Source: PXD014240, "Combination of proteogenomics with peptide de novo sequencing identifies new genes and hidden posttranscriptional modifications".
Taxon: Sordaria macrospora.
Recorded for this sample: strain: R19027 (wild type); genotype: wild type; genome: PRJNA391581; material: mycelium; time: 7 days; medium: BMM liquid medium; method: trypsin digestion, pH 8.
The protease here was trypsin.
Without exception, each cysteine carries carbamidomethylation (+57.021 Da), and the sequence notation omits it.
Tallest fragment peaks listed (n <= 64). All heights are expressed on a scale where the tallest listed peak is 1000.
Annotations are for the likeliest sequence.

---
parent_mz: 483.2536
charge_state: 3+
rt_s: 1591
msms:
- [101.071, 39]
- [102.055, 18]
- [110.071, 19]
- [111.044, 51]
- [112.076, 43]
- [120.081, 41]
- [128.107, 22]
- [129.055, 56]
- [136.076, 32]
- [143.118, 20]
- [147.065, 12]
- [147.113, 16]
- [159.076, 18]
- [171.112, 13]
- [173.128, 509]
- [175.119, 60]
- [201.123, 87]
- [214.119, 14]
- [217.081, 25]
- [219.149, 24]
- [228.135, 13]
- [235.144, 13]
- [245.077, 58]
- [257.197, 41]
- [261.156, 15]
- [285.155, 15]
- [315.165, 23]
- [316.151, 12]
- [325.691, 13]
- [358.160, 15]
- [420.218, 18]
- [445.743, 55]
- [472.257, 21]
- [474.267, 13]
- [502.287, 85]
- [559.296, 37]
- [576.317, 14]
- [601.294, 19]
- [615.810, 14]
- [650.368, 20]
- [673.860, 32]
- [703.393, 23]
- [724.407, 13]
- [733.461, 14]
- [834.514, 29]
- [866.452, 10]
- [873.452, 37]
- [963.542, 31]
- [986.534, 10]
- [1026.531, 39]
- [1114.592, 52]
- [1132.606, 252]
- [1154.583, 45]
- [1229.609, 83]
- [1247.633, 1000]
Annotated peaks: 175.119 is y1 +R, 576.317 is y5, 445.743 is y8++ +SNL, 502.287 is y9++ +L, 1132.606 is y10 +E, 1247.633 is y11 +D, 673.860 is y12++ +V, 201.123 is b2 +TV, 316.151 is b3 +D, 472.257 is y4-NH3, 559.296 is y5-NH3, 873.452 is y8-NH3, 986.534 is y9-NH3, 1114.592 is y10-H2O, 615.810 is y11-NH3++, 173.128 is a2, 159.076 is internal SA, 217.081 is internal DE-CO, 228.135 is internal NL, 245.077 is internal DE, 315.165 is internal LSN, 358.160 is internal DEL, 102.055 is imm(E)
Proposed peptide: TVDELSNLSASRR - firm, 99%
Modified residues: none; Calculated monoisotopic mass: 1446.7427 Da; Mass error: -2.6 ppm; Cleavages seen: 7 of 12; Order taken from the database: S6-L8, S9-R12